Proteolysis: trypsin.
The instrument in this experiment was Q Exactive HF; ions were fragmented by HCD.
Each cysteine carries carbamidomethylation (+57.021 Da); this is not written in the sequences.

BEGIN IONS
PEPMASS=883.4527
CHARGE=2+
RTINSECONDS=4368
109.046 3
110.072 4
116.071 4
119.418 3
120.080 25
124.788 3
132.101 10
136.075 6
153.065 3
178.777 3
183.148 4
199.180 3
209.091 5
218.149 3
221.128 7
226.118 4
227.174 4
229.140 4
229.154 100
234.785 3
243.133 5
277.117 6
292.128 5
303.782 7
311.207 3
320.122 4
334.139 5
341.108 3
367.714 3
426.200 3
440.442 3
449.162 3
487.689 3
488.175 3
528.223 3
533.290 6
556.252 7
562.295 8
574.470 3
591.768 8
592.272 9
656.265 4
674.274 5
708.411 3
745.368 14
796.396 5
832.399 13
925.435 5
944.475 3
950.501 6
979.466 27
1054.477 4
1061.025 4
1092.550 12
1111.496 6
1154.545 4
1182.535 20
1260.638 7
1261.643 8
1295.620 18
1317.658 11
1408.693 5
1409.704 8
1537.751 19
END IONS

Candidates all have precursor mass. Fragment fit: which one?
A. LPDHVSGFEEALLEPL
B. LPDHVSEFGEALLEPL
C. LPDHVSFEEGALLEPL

Choice C, LPDHVSFEEGALLEPL. Tally of matched b and y ions: 10 for A, 11 for B and 13 for C.

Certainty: 0.99
Matched peaks:
mz,ion
132.10,y1
229.15,y2
562.30,b5
796.40,b7
925.44,b8
1054.48,b9
1111.50,b10
556.25,b10++
1182.54,b11
591.77,b11++
1295.62,b12
1408.69,b13
1537.75,b14
183.15,a2
1154.55,a11
199.18,internal LL-CO
227.17,internal LL
243.13,internal LE
277.12,internal FE
110.07,imm(H)
120.08,imm(F)
592.27,b11++ 13C
1409.70,b13 13C